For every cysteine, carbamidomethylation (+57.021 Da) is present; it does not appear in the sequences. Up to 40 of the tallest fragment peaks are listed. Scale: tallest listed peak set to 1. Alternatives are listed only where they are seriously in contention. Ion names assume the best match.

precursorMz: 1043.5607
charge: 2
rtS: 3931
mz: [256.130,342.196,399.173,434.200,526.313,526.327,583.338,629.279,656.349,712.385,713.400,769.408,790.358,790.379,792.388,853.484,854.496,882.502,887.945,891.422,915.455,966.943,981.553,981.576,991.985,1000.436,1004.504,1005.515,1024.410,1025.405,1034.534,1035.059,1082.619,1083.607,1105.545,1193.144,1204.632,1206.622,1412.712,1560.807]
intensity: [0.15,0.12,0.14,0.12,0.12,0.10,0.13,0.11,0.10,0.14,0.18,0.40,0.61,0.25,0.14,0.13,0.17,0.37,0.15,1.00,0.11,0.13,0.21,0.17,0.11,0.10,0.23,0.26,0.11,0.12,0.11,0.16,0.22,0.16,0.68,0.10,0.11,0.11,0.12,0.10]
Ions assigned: 434.200 (y4), 790.379 (y8), 891.422 (y9), 1004.504 (y10), 1105.545 (y11), 1204.632 (y12), 1560.807 (y16), 526.327 (b5), 583.338 (b6), 712.385 (b7), 769.408 (b8), 882.502 (b9), 981.553 (b10), 1082.619 (b11), 1034.534 (parent-H2O++), 1035.059 (parent-NH3++), 1005.515 (y10 isotope)
Sequences that fit:
* VLLEAGEGLVTITPTTGSDGR (secure, 99%)
PTMs: none | Elemental formula: C89H152N24O33 | Calculated monoisotopic mass: 2085.0954 Da | Precursor mass error: +5.5 ppm | Intensity explained: 57% | Backbone bonds with an ion: 10 of 20 | Species: Homo sapiens | Precursor neutral mass: 2085.107 Da | Residues whose order the peaks leave open: V1-A5, P14-G17, S18-R21

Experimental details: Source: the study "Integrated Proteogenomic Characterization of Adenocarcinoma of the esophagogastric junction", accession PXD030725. The sample is from Homo sapiens. Recorded for this sample: material: esophagogastric junction tissue. Proteins were subjected to digestion with trypsin. Instrument | autoflex.